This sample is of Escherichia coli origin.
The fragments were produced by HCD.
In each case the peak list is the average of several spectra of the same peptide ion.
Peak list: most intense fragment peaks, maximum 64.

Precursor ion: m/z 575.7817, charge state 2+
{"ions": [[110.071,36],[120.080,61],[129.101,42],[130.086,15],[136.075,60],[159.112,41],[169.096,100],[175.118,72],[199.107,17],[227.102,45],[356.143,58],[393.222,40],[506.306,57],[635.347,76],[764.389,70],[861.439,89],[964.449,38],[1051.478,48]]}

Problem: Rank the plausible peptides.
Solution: VSCPEEIAFR (prob. 99%)

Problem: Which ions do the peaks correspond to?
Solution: Imm-F at 120.080, a2 at 159.112, b2-18 at 169.096, y1 at 175.118, int. PE-28 at 199.107, int. PE at 227.102, int. PEE at 356.143, y3 at 393.222, y4 at 506.306, y5 at 635.347, y6 at 764.389, y7 at 861.439, y8 at 964.449, y9 at 1051.478